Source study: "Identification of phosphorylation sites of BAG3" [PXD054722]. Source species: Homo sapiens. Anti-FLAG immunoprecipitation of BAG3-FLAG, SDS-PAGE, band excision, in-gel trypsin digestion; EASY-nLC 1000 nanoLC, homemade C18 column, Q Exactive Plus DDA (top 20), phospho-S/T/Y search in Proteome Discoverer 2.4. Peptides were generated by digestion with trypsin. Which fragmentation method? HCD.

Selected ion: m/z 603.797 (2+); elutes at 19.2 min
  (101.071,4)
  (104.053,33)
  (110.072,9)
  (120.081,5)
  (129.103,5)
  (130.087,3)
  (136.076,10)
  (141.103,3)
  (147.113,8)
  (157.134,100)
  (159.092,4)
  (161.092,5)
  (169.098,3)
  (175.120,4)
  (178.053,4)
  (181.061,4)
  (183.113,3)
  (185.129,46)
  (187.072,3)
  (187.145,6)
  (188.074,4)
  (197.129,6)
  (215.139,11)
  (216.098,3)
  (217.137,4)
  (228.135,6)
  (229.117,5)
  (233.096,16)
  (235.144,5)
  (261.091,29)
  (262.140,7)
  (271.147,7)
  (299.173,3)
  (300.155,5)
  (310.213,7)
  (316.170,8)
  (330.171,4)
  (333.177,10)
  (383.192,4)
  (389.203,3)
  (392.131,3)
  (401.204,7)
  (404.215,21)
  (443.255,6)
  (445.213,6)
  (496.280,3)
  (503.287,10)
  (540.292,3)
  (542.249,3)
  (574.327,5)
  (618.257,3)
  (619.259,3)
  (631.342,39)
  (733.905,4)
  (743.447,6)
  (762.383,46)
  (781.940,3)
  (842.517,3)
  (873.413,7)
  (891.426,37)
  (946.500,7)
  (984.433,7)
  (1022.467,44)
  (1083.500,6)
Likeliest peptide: AIMEMGAVAADK
Probability: 99%
Could also be: nothing close
Elemental formula: C50H87N13O17S2; Monoisotopic mass: 1205.5784 Da; Intensity explained: 72%; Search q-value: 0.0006; From protein: BAG family molecular chaperone regulator 3 (BAG3, O95817); Location: 523-534; Observed mass: 1205.579 Da; Stretches of unproven order: A1-I2
What each peak is:
  (101.071,4) unassigned
  (104.053,33) immonium M
  (110.072,9) unassigned
  (120.081,5) unassigned
  (129.103,5) y1-H2O
  (130.087,3) y1-NH3
  (136.076,10) unassigned
  (141.103,3) unassigned
  (147.113,8) y1
  (157.134,100) a2
  (159.092,4) unassigned
  (161.092,5) unassigned
  (169.098,3) unassigned
  (175.120,4) unassigned
  (178.053,4) unassigned
  (181.061,4) unassigned
  (183.113,3) unassigned
  (185.129,46) b2
  (187.072,3) internal AD
  (187.145,6) unassigned
  (188.074,4) unassigned
  (197.129,6) unassigned
  (215.139,11) unassigned
  (216.098,3) unassigned
  (217.137,4) unassigned
  (228.135,6) internal GAV
  (229.117,5) unassigned
  (233.096,16) internal ME-CO
  (235.144,5) unassigned
  (261.091,29) internal ME
  (262.140,7) y2
  (271.147,7) unassigned
  (299.173,3) internal GAVA
  (300.155,5) unassigned
  (310.213,7) unassigned
  (316.170,8) b3
  (330.171,4) unassigned
  (333.177,10) y3
  (383.192,4) unassigned
  (389.203,3) unassigned
  (392.131,3) internal MEM
  (401.204,7) unassigned
  (404.215,21) y4
  (443.255,6) unassigned
  (445.213,6) b4
  (496.280,3) unassigned
  (503.287,10) y5
  (540.292,3) unassigned
  (542.249,3) unassigned
  (574.327,5) y6
  (618.257,3) unassigned
  (619.259,3) unassigned
  (631.342,39) y7
  (733.905,4) unassigned
  (743.447,6) unassigned
  (762.383,46) y8
  (781.940,3) unassigned
  (842.517,3) unassigned
  (873.413,7) y9-H2O
  (891.426,37) y9
  (946.500,7) unassigned
  (984.433,7) unassigned
  (1022.467,44) y10
  (1083.500,6) unassigned